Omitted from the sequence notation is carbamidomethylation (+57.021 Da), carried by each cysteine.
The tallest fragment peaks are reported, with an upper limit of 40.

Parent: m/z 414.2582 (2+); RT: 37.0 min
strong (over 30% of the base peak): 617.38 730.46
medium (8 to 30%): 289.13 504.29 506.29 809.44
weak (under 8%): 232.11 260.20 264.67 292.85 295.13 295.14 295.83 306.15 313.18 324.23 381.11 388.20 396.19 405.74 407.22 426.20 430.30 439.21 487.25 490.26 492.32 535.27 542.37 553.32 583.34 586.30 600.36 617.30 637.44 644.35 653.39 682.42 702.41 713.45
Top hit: PLLVVMR
How sure: 95%
Not ruled out: none
Mods: none
Molecular formula: C38H70N10O8S
Monoisotopic mass: 826.5099 Da
Mass error: -9.7 ppm
Share of listed intensity explained: 66%
Bonds covered: 4 of 6
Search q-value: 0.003
Species: Caulobacter vibrioides
Measured neutral mass: 826.502 Da
Peptide ends: one end was not made by the enzyme
Ion assignments:
ion	m/z
y2-NH3	289.13
y2	306.15
b3	324.23
y3-NH3	388.20
p-NH3^2+	405.74
y4	504.29
y5-NH3	600.36
y5	617.38
y6	730.46

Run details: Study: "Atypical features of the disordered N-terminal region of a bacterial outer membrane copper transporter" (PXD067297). Source organism: Caulobacter vibrioides NA1000. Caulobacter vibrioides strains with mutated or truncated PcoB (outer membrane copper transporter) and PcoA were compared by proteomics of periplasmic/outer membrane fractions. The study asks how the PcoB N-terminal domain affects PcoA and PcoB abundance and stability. The sample: strain: NA1000; medium: PYE. The peptides come from proteins digested with trypsin. Tandem mass spectra were obtained on timsTOF Pro.